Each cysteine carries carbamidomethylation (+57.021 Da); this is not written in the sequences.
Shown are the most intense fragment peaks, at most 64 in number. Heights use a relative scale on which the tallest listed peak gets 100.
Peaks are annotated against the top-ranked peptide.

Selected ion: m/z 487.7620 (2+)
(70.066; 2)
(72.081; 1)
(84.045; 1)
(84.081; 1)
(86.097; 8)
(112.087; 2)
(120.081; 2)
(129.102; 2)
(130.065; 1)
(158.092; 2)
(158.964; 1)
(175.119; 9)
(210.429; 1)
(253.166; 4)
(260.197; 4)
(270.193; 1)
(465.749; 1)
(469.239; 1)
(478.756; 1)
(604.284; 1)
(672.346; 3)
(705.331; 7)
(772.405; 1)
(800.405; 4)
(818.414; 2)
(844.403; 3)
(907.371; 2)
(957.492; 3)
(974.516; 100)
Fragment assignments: 974.516 -> precursor | 175.119 -> y1 | 86.097 -> immonium L/I | 705.331 -> y5 | 253.166 -> b2-NH3 | 800.405 -> b6 | 844.403 -> y6-NH3 | 672.346 -> b5 | 112.087 -> immonium R-NH3 | 158.092 -> y1-NH3 | 772.405 -> a6 | 469.239 -> b4-NH3 | 478.756 -> precursor-H2O^2+ | 270.193 -> b2 | 84.045 -> immonium Q-NH3 | 604.284 -> y4
Best hit: LRTDWQR
Match confidence: 0.99
Not ruled out: nothing close
Modified residues: none; Chemical formula: C42H67N15O12; Calculated monoisotopic mass: 973.5094 Da; Precursor mass error: +0.1 ppm; Backbone bonds with an ion: 4 of 6; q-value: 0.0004; Protein's organism: Nitrososphaera viennensis; Precursor neutral mass: 973.509 Da

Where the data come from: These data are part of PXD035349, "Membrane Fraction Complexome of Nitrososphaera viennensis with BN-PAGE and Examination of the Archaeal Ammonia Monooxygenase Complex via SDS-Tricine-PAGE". Source species: Nitrososphaera viennensis EN76. Conditions of this sample: strain: EN76; material: membrane fraction; medium: freshwater medium with ammonium chloride and pyruvate; setting: continuous bioreactor culture; extract: n-dodecyl-beta-D-maltoside solubilised membrane proteins, gel bands. Enzyme: trypsin. What were the spectra measured on? Q Exactive HF. Multiply charged fragments may be listed at their singly charged m/z, since the data were charge-deconvoluted.